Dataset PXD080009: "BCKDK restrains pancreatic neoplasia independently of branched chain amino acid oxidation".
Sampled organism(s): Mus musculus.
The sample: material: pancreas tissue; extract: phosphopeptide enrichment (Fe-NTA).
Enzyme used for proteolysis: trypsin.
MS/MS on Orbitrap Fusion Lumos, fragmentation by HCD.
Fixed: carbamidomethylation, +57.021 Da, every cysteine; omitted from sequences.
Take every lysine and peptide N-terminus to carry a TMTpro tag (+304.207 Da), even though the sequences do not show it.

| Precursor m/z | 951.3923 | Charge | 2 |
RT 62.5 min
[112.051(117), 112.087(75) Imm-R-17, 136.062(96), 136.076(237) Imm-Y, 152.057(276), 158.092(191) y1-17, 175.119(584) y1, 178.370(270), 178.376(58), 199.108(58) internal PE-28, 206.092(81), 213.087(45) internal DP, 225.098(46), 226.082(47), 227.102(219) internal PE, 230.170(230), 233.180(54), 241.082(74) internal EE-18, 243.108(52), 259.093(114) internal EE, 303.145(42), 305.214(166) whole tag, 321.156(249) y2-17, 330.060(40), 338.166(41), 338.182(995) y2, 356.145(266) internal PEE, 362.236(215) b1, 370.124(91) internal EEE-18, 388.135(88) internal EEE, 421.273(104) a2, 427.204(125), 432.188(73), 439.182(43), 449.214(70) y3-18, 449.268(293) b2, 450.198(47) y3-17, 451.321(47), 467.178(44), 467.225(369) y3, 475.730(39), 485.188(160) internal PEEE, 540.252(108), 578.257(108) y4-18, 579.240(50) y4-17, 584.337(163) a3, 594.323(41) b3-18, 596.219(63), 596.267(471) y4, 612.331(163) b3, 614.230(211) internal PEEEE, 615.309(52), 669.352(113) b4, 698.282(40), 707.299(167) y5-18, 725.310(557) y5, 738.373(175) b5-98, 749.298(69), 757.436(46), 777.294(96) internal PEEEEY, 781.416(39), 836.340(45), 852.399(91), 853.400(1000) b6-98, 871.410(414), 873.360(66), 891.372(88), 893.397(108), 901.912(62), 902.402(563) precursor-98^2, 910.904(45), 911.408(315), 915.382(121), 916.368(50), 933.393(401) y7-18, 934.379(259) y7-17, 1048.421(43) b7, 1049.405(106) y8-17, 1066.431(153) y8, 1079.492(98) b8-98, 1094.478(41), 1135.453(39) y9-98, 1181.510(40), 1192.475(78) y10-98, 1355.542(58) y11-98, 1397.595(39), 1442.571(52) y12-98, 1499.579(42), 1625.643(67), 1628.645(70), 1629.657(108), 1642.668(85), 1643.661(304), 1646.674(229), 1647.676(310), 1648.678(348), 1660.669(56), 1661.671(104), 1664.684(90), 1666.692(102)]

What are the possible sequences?
GSYGS[Phospho]DPEEEEYR (prob. 0.99)

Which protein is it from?
Tight junction protein 2 (Tjp2, Q9Z0U1), residues 1132 to 1144.

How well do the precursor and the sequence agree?
The deviation from the calculated m/z of 951.3917 is +0.6 ppm.